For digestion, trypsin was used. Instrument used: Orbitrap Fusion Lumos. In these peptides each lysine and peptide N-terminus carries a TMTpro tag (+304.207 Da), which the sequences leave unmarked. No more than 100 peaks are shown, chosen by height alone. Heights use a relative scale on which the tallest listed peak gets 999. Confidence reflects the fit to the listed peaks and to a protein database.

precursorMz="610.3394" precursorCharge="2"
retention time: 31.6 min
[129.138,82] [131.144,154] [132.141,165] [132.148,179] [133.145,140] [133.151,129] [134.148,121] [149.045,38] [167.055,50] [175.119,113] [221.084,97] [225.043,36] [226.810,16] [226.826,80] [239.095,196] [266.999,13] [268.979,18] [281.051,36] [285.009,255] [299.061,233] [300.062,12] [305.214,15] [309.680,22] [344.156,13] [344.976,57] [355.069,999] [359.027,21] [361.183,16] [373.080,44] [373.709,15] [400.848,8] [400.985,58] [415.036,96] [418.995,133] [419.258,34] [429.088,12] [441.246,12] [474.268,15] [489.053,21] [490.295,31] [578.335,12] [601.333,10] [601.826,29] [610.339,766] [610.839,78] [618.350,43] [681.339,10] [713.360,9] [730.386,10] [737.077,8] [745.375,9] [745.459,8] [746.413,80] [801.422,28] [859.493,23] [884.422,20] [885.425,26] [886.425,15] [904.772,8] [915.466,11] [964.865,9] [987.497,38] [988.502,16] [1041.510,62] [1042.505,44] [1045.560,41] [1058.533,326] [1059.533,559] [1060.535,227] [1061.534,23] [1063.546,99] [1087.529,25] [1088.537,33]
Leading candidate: NAQQIADR
Reliability: fairly confident, 90%
Mods: only the fixed ones
Theoretical neutral mass: 1218.6641 Da
Fragment assignments: 175.12 [y1], 361.18 [y3], 474.27 [y4], 730.39 [y6], 801.42 [y7], 419.26 [b1], 490.30 [b2], 618.35 [b3], 746.41 [b4], 859.49 [b5], 1045.56 [b7], 344.16 [y3-NH3], 713.36 [y6-NH3], 601.33 [prec-H2O++], 601.83 [prec-NH3++], 610.34 [prec++], 305.21 [cleaved tag], 129.14 [reporter ion], 131.14 [reporter ion], 132.14 [reporter ion], 132.15 [reporter ion], 133.15 [reporter ion], 133.15 [reporter ion], 134.15 [reporter ion], 610.84 [prec++ isotope]